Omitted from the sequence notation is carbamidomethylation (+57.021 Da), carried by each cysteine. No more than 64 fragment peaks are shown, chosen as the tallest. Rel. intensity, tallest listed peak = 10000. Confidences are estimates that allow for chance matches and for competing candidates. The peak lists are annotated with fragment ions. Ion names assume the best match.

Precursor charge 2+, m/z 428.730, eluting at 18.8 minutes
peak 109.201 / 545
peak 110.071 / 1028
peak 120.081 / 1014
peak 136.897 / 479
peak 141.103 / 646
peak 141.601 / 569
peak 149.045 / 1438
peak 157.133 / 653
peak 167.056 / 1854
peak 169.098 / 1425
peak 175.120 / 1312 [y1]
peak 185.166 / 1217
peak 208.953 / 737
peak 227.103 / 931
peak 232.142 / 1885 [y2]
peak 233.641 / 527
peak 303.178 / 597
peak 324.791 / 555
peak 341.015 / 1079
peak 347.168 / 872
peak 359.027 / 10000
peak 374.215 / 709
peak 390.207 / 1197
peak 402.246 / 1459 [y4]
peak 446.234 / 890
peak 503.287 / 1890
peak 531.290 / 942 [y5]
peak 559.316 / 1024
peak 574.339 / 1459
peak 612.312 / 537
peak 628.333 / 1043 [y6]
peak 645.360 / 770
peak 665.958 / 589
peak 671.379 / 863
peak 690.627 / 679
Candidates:
- LDPEAVGR 0.99
Chemical formula: C36H61N11O13
Calculated monoisotopic mass: 855.4450 Da
Matched intensity: 15%
Measured neutral mass: 855.445 Da
Order not fixed by the main ion series: L1-D2, A5-V6

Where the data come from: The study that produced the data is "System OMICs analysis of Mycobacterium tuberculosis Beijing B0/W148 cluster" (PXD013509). Sample species: Mycobacterium tuberculosis. Sample conditions: material: cells; medium: Middlebrook 7H9 with OADC; extract: whole-cell lysate, in-gel trypsin digest. Protease: trypsin. Data acquired on Q Exactive.